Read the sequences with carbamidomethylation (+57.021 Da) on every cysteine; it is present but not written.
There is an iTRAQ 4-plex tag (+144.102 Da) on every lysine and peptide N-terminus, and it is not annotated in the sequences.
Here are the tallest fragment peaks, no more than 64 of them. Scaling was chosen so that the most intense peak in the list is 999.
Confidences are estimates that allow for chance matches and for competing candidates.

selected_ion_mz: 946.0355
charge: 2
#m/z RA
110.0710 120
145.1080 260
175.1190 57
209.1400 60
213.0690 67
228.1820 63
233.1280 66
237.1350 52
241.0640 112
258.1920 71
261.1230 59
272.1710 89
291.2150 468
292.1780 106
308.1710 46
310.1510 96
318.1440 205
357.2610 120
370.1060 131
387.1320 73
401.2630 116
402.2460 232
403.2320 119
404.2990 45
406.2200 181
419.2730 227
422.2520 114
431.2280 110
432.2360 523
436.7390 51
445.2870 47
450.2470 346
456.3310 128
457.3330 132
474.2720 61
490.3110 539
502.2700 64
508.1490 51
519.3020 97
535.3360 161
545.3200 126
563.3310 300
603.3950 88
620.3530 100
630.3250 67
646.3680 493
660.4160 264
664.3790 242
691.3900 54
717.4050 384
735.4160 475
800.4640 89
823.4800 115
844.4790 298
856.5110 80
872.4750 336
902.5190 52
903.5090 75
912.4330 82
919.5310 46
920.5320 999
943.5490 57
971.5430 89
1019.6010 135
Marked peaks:
- 291.2150: y1 +K
- 419.2730: y2 +Q
- 490.3110: y3 +A
- 603.3950: y4 +I
- 660.4160: y5 +G
- 823.4800: y6 +Y
- 920.5320: y7 +P
- 1019.6010: y8 +V
- 292.1780: b1 +F
- 450.2470: b3 +GT
- 563.3310: b4 +I
- 664.3790: b5 +T
- 735.4160: b6 +A
- 872.4750: b7 +H
- 436.7390: b7^2
- 971.5430: b8 +V
- 401.2630: y2-H2O
- 402.2460: y2-NH3
- 903.5090: y7-NH3
- 432.2360: b3-H2O
- 545.3200: b4-H2O
- 646.3680: b5-H2O
- 717.4050: b6-H2O
- 422.2520: a3
- 535.3360: a4
- 844.4790: a7
- 943.5490: a8
- 209.1400: int(HV-CO)
- 233.1280: int(PY-CO)
- 237.1350: int(HV)
- 261.1230: int(PY)
- 308.1710: int(AHV)
- 310.1510: int(TAH)
- 318.1440: int(PYG)
- 431.2280: int(PYGI)
- 502.2700: int(PYGIA)
- 630.3250: int(PYGIAQ)
- 110.0710: imm H
- 145.1080: whole tag
Plausible peptides:
* FGTITAHVPYGIAQK - 99%
Mods: only the fixed ones
Chemical formula: C83[13C]6H139N21[15N]2O22
Monoisotopic mass: 1890.0607 Da
Explained intensity: 80%
Bond coverage: 13 of 14
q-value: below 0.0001
Protein: Cytosolic 5'-nucleotidase 1B (Nt5c1b, Q91YE9)
Location: 557-571
Taxon: Mus musculus
Observed mass: 1890.056 Da
Stretches of unproven order: G2-T3

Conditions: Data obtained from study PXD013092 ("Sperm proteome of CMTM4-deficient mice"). The sample material stems from Mus musculus. Experimental condition: material: sperm; itraq mix: Cmtm4 knockout and wild type. Peptides were produced with trypsin as the protease. Run on Q Exactive.